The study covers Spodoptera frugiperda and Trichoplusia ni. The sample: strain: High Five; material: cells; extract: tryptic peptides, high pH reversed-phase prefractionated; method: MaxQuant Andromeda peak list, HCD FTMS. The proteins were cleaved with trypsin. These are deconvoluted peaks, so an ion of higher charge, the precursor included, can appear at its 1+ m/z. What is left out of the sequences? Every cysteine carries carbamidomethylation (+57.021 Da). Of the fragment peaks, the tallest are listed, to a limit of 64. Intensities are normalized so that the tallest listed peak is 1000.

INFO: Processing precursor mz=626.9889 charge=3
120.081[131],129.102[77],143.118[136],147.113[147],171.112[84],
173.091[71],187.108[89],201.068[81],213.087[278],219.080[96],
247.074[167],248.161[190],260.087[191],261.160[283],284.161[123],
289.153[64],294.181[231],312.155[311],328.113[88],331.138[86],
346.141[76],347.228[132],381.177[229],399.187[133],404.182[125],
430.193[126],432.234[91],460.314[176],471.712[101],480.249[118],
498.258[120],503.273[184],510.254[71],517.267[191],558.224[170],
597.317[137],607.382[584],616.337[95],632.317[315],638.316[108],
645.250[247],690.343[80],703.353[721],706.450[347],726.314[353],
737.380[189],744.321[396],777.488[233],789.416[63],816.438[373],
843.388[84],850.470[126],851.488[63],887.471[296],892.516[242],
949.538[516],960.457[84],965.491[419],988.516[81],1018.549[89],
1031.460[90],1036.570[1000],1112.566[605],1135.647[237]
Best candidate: MDPDVSVVSGDAVFLVTK, very high
Mods: none; Elemental formula: C83H135N19O28S; Error: +0.2 ppm; Explained intensity: 56%; Bonds covered: 14 of 17; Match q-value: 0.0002; Precursor neutral mass: 1877.945 Da; Stretches of unproven order: M1-D2, P3-V5
Fragment assignments:
ion	m/z
y10	1036.570
y5	607.382
y9	949.538
b7	744.321
b7-H2O	726.314
y6	706.450
int. PDV	312.155
int. FL	261.160
int. DP	213.087
b6	645.250
y8	892.516
y11	1135.647
y7	777.488
int. SGD	260.087
y2	248.161
y4	460.314
b5	558.224
b2	247.074
y1	147.113
int. AV-CO	143.118
int. PDVS	399.187
y3	347.228
imm F	120.081
int. PDVSV	498.258
a2	219.080
y10-H2O	1018.549
int. VS	187.108
int. DPD	328.113
int. AV	171.112
b8	843.388
y1-H2O	129.102